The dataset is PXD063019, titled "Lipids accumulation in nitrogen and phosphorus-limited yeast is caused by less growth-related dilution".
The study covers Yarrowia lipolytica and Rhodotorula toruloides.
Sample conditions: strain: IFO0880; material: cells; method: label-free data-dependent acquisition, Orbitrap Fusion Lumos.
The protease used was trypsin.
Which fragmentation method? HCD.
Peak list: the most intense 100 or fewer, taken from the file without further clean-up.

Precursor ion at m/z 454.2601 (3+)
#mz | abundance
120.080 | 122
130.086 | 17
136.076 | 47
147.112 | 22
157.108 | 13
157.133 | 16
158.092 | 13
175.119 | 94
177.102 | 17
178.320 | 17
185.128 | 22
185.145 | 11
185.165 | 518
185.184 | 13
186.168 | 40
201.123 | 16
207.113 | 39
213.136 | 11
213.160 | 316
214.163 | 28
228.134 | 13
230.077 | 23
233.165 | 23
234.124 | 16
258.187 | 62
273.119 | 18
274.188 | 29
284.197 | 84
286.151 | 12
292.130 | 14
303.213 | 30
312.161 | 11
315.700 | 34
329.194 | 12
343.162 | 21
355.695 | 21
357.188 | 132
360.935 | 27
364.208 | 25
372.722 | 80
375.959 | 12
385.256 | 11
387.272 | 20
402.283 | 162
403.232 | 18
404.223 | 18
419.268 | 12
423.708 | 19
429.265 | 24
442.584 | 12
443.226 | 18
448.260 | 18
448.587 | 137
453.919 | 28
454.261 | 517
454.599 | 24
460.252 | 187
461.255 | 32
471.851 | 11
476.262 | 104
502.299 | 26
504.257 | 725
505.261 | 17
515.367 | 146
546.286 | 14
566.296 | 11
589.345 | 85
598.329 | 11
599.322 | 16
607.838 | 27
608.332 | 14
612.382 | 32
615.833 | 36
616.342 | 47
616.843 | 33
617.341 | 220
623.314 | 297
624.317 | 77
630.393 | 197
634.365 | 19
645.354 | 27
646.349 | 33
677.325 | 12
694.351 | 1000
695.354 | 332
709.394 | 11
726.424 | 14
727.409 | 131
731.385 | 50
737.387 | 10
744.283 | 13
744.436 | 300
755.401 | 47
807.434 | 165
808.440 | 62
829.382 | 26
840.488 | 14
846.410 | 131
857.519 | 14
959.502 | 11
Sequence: REAFINDLVRK 99%
Modifications: none | Calculated monoisotopic mass: 1359.7623 Da | Precursor mass error: -2.8 ppm | Matched intensity: 59%
Fragment assignments:
504.257  b4
185.165  internal LV-CO
454.261  precursor+++
213.160  internal LV
744.436  y6
617.341  b5
630.393  y5
402.283  y3
515.367  y4
448.587  precursor-NH3+++
357.188  b3
846.410  b7
727.409  y6-NH3
120.080  imm. F
476.262  a4
589.345  a5
372.722  y6++
258.187  y4++
731.385  b6
186.168  internal LV-CO isotope
315.700  y5++
612.382  y5-H2O
303.213  y2
214.163  internal LV isotope
607.838  b10++
829.382  b7-NH3
364.208  y6-NH3++
454.599  precursor+++ isotope
429.265  y7++
230.077  internal ND
147.112  y1
343.162  internal IND
423.708  b7++
448.260  precursor-H2O+++
505.261  b4 isotope
130.086  y1-NH3
857.519  y7
726.424  y6-H2O
840.488  y7-NH3
228.134  internal IN
329.194  a3
286.151  b2
959.502  b8
385.256  y3-NH3